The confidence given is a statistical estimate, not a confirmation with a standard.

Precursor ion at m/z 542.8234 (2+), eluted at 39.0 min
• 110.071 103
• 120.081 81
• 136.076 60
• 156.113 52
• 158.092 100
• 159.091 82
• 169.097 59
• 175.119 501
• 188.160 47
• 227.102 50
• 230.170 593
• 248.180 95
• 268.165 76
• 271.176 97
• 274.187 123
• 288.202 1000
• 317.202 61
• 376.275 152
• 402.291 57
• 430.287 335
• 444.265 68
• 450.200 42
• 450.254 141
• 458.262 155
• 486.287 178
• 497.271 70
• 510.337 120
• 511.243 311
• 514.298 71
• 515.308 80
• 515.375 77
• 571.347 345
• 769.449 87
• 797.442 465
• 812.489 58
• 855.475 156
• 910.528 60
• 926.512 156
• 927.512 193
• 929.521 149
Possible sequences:
* [TMT6plex]-PMLPELR [probable]
Molecular formula: C46[13C]4H86N11[15N]O12S; Monoisotopic mass: 1083.6313 Da; Precursor mass error: +0.8 ppm; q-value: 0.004; Measured neutral mass: 1083.632 Da; Residues whose order the peaks leave open: P1-M2, P4-E5
Marked peaks: 175.119 y1; 288.202 y2; 514.298 y4; 458.262 b2; 571.347 b3; 797.442 b5; 910.528 b6; 158.092 y1-NH3; 271.176 y2-NH3; 497.271 y4-NH3; 769.449 a5; 227.102 int(PE); 230.170 tag ion

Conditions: Biological source: Oceanidesulfovibrio marinus. The sample: run type: fraction series; strain: CS1; material: cells. The protease used was trypsin. The spectra come from Q Exactive Plus, and fragmentation was by HCD.